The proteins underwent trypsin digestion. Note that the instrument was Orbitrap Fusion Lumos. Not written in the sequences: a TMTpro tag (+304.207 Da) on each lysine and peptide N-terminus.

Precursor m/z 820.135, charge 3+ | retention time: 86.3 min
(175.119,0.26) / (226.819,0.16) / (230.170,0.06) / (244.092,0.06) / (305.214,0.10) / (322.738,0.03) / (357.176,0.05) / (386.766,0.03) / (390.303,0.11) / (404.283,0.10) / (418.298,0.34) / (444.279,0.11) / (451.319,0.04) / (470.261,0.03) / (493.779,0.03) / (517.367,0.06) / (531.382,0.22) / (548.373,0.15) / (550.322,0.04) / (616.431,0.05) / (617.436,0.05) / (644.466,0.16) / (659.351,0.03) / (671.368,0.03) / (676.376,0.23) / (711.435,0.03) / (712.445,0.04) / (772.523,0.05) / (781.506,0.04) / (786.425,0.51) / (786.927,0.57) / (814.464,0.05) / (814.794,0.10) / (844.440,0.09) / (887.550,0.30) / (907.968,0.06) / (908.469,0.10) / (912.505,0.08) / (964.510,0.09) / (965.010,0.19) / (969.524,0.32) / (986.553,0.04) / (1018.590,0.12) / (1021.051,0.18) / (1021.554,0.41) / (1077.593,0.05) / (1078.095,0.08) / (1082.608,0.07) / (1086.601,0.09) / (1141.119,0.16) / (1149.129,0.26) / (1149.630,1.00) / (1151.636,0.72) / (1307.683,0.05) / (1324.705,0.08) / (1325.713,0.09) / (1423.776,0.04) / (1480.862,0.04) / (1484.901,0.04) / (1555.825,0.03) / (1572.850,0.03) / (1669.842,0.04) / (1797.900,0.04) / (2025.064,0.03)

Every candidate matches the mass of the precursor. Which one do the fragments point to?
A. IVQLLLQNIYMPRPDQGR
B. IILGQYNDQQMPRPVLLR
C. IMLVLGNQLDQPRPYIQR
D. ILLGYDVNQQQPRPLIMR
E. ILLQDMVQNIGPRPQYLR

Select E (ILLQDMVQNIGPRPQYLR). Matched b and y fragment ions: 4 for A, 7 for B, 4 for C, 7 for D and 16 for E.

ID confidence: almost certain, 99%
Fragment assignments: 175.12 is y1+, 676.38 is y5+, 986.55 is y8+, 493.78 is y8++, 550.32 is y9++, 671.37 is y11++, 786.43 is y13++, 907.97 is y15++, 964.51 is y16++, 1021.05 is y17++, 418.30 is b1+, 531.38 is b2+, 644.47 is b3+, 772.52 is b4+, 887.55 is b5+, 1018.59 is b6+, 659.35 is y5-NH3+, 912.51 is y7-NH3+, 969.52 is y8-NH3+, 1082.61 is y9-NH3+, 1324.71 is y11-NH3+, 1423.78 is y12-NH3+, 1669.84 is y14-NH3+, 1797.90 is y15-NH3+, 1077.59 is b16-NH3++, 390.30 is a1+, 814.46 is precursor-NH3+++, 244.09 is int. QD, 357.18 is int. LQD, 470.26 is int. LLQD, 305.21 is whole tag, 786.93 is y13++ iso1, 814.79 is precursor-NH3+++ iso1, 908.47 is y15++ iso1, 965.01 is y16++ iso1, 1021.55 is y17++ iso1, 1078.10 is b16-NH3++ iso1, 1325.71 is y11-NH3+ iso1